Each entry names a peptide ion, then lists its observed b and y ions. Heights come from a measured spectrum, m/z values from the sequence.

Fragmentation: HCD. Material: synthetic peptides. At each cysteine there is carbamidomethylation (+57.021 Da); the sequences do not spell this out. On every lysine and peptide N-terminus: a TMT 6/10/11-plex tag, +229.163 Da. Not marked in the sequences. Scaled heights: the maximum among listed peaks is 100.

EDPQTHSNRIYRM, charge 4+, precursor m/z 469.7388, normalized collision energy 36
"150.058","1" (y1)
"306.159","1" (y2)
"359.213","19" (b1)
"359.519","2" (y8 3+)
"426.729","2" (y6 2+)
"469.223","5" (y3)
"470.245","11" (y7 2+)
"474.240","100" (b2)
"538.775","13" (y8 2+)
"571.292","7" (b3)
"582.307","4" (y4)
"589.298","17" (y9 2+)
"653.328","8" (y10 2+)
"699.351","3" (b4)
"701.854","1" (y11 2+)

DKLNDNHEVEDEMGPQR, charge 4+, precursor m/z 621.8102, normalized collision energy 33
"175.119","10" (y1)
"200.619","1" (y3 2+)
"303.178","1" (y2)
"345.197","6" (b1)
"351.731","4" (b2 2+)
"400.230","5" (y3)
"408.273","4" (b3 2+)
"432.575","11" (b7 3+)
"457.252","16" (y4)
"465.295","7" (b4 2+)
"475.589","16" (b8 3+)
"508.612","2" (b9 3+)
"522.808","77" (b5 2+)
"551.626","1" (b10 3+)
"579.830","100" (b6 2+)
"588.292","16" (y5)
"589.969","4" (b11 3+)
"632.983","1" (b12 3+)
"648.359","10" (b7 2+)
"712.880","5" (b8 2+)
"717.335","20" (y6)
"762.415","1" (b9 2+)
"832.362","14" (y7)
"884.449","2" (b11 2+)
"961.404","19" (y8)
"1044.609","2" (b5)
"1060.473","18" (y9)
"1158.652","3" (b6)
"1189.515","6" (y10)

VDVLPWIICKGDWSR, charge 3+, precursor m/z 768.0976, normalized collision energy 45
"175.119","25" (y1)
"262.151","3" (y2)
"329.239","12" (b1)
"444.266","100" (b2)
"448.230","40" (y3)
"543.334","54" (b3)
"563.257","1" (y4)
"620.279","4" (y5)
"625.829","1" (y8 2+)
"656.418","48" (b4)
"682.371","2" (y9 2+)
"753.471","5" (b5)
"823.937","3" (y11 2+)
"939.550","5" (b6)
"977.537","2" (y6)
"1052.634","1" (b7)
"1137.567","4" (y7)
"1250.651","5" (y8)
"1363.735","3" (y9)
"1549.815","2" (y10)
"1646.867","4" (y11)

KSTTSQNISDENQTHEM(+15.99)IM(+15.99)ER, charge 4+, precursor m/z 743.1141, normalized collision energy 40
"175.119","17" (y1)
"294.218","1" (b1 2+)
"304.162","4" (y2)
"337.734","2" (b2 2+)
"388.258","6" (b3 2+)
"438.781","11" (b4 2+)
"451.197","4" (y3)
"482.297","15" (b5 2+)
"489.213","3" (y7 2+)
"546.327","38" (b6 2+)
"564.281","3" (y4)
"587.428","4" (b1)
"603.348","100" (b7 2+)
"659.890","30" (b8 2+)
"674.460","1" (b2)
"703.406","13" (b9 2+)
"710.699","2" (b15 3+)
"753.713","5" (b16 3+)
"760.920","42" (b10 2+)
"775.508","2" (b3)
"802.725","1" (b17 3+)
"825.441","17" (b11 2+)
"840.359","4" (y6)
"876.555","2" (b4)
"882.462","13" (b12 2+)
"946.492","6" (b13 2+)
"963.588","3" (b5)
"977.418","3" (y7)
"997.016","4" (b14 2+)
"1091.646","3" (b6)
"1205.689","7" (b7)
"1318.773","2" (b8)

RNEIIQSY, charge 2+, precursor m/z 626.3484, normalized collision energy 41
"182.081","70" (y1)
"269.113","28" (y2)
"371.724","47" (b4 2+)
"386.271","11" (b1)
"428.266","26" (b5 2+)
"492.295","34" (b6 2+)
"500.314","11" (b2)
"535.811","4" (b7 2+)
"629.357","100" (b3)
"742.441","83" (b4)
"855.525","32" (b5)
"983.584","13" (b6)

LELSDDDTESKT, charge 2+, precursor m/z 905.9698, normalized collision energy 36
"343.254","52" (b1)
"472.297","100" (b2)
"477.323","19" (y2)
"564.355","43" (y3)
"585.381","40" (b3)
"672.413","26" (b4)
"693.398","23" (y4)
"787.440","60" (b5)
"794.446","62" (y5)
"846.441","28" (b11 2+)
"902.467","55" (b6)
"909.473","38" (y6)
"1017.494","85" (b7)
"1024.500","36" (y7)
"1118.542","9" (b8)
"1139.526","10" (y8)
"1226.559","42" (y9)
"1247.584","35" (b9)
"1334.616","10" (b10)
"1339.643","25" (y10)
"1468.685","30" (y11)

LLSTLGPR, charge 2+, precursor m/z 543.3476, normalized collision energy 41
"175.119","41" (y1)
"272.172","18" (y2)
"329.193","21" (y3)
"343.254","100" (b1)
"442.277","19" (y4)
"456.338","58" (b2)
"630.357","32" (y6)
"644.418","98" (b4)
"743.441","60" (y7)
"757.502","27" (b5)
"814.524","40" (b6)

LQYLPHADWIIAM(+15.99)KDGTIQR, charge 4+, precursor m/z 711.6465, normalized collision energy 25
"491.290","50" (b6 2+)
"584.322","50" (b8 2+)
"689.390","50" (y10 2+)
"699.709","50" (y16 3+)
"747.460","50" (b4)
"896.485","100" (y13 2+)
"932.003","50" (y14 2+)

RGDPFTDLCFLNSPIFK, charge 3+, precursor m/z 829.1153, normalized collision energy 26
"279.664","12" (b3 2+)
"367.244","32" (y4 2+)
"376.276","18" (y1)
"386.271","2" (b1)
"410.760","8" (y5 2+)
"452.248","2" (b6 2+)
"467.782","3" (y6 2+)
"509.761","42" (b7 2+)
"523.344","29" (y2)
"558.320","33" (b3)
"566.303","9" (b8 2+)
"597.858","3" (y8 2+)
"636.428","10" (y3)
"646.319","27" (b9 2+)
"677.873","2" (y9 2+)
"719.853","39" (b10 2+)
"733.481","100" (y4)
"776.395","53" (b11 2+)
"820.513","36" (y5)
"833.416","55" (b12 2+)
"876.932","98" (b13 2+)
"925.459","3" (b14 2+)
"934.556","41" (y6)
"964.513","16" (y14 2+)
"982.001","10" (b15 2+)
"1018.516","7" (b7)
"1047.640","10" (y7)
"1055.535","5" (b16 2+)
"1131.600","3" (b8)
"1194.708","4" (y8)
"1291.630","4" (b9)
"1354.739","4" (y9)
"1438.699","4" (b10)
"1467.823","7" (y10)
"1551.783","3" (b11)
"1665.826","3" (b12)
"1752.858","2" (b13)